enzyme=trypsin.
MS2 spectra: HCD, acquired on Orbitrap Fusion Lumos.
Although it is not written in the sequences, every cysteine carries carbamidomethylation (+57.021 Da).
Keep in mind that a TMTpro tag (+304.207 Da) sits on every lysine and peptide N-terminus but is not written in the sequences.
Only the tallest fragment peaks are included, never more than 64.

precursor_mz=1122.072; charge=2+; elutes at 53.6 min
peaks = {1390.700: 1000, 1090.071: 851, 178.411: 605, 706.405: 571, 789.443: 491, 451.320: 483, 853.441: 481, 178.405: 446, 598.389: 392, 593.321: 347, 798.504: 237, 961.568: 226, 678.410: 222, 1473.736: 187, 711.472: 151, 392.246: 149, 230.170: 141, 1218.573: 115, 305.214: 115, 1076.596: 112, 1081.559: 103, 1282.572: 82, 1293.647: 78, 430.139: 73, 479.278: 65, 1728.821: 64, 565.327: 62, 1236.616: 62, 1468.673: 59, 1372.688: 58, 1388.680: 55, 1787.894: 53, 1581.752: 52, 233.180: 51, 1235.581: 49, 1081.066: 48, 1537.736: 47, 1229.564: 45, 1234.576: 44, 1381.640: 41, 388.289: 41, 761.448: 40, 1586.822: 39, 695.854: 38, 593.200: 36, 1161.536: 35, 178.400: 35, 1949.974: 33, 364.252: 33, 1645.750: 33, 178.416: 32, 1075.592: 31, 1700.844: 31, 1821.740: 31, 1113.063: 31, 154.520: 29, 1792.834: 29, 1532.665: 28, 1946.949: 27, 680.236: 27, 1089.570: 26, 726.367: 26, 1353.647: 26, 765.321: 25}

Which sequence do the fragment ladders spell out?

The precursor has m/z 1122.072 and charge 2+, which gives a neutral mass of 2242.129 Da.

Take water plus a proton (19.018) as the start and read the y series from the C-terminus:
y1 451.320: +432.302 = K(+304.21)
y2 598.389: +147.069 = F
y3 711.472: +113.083 = L/I
y4 798.504: +87.032 = S
y5 961.568: +163.064 = Y
y6 1076.596: +115.028 = D
y7 1236.616: +160.020 = C(+57.02)
y8 1293.647: +57.031 = G
y9 1390.700: +97.053 = P
y10 1537.736: +147.036 = M(+15.99)
Step from the final y ion to the whole peptide (MH+): 705.40 = residues not identified by this step

Here is the b series, read from the N-terminus and starting from a proton (1.007):
b1 392.246: +391.239 = S with the terminal +304.21
b2 479.278: +87.032 = S
b3 593.321: +114.043 = N
b4 706.405: +113.084 = L/I
b5 853.441: +147.036 = M(+15.99)
b(n) 1282.572: +429.131 = residues not identified by this step
b(n) 1532.665: +250.093 = maybe S + Y; order not shown
b(n) 1645.750: +113.085 = L/I
b(n) 1792.834: +147.084 = F
Taking water and the last b ion from MH+ leaves 432.29 = K(+304.21)

Peptide match SSNLM[Oxidation]PGCDYSLFK; calc. mass 2242.126 Da. These steps cannot tell L from I.

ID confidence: high
Explained peaks:
451.320	y1 +K
598.389	y2 +F
711.472	y3 +L
798.504	y4 +S
961.568	y5 +Y
1076.596	y6 +D
1236.616	y7 +C
1293.647	y8 +G
1390.700	y9 +P
695.854	y9++
1537.736	y10 +M[Oxidation]
392.246	b1 +S
479.278	b2 +S
593.321	b3 +N
706.405	b4 +L
853.441	b5 +M[Oxidation]
1282.572	b9
1532.665	b11 +YS
1645.750	b12 +L
1792.834	b13 +F
1372.688	y9-H2O
1473.736	y10-CH4SO
1586.822	y11-CH4SO
1787.894	y13-CH4SO
789.443	b5-CH4SO
1218.573	b9-CH4SO
1381.640	b10-CH4SO
1468.673	b11-CH4SO
1581.752	b12-CH4SO
1728.821	b13-CH4SO
364.252	a1
565.327	a3
678.410	a4
1090.071	precursor-CH4SO++
1113.063	precursor-H2O++
430.139	PGCD internal
593.200	PGCDY internal
680.236	PGCDYS internal
305.214	whole tag